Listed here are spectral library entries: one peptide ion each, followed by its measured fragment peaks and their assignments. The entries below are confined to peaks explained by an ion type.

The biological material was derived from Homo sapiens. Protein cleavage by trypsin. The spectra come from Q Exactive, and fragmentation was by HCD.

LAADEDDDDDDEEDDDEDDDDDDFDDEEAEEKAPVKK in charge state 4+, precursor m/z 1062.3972
{120.081, 302} "imm. F" | {129.102, 832} "y1-H2O" | {147.113, 327} "y1" |
{157.133, 585} "a2" | {185.128, 887} "b2" | {231.061, 827} "internal-DD" |
{245.076, 875} "internal-DE" | {275.207, 398} "y2" | {342.092, 335} "internal-DED-H2O" |
{346.088, 628} "internal-DDD" | {360.104, 569} "internal-DED" | {461.113, 341} "internal-DDDD" |
{471.328, 999} "y4" | {475.129, 460} "internal-DEDD" | {542.366, 456} "y5" |
{799.512, 317} "y7" | {817.897, 346} "y14^2" | {875.414, 420} "y15^2" |
{932.920, 531} "y16^2" | {960.327, 299} "b9" | {990.435, 555} "y17^2" |
{999.587, 345} "y9" | {1047.955, 594} "y18^2" | {1075.365, 331} "b10" |
{1105.469, 658} "y19^2" | {1162.981, 896} "y20^2" | {1190.381, 625} "b11" |
{1257.662, 327} "y11" | {1285.014, 300} "y22^2" | {1372.698, 316} "y12" |
{1487.712, 304} "y13"
Match probability: 99%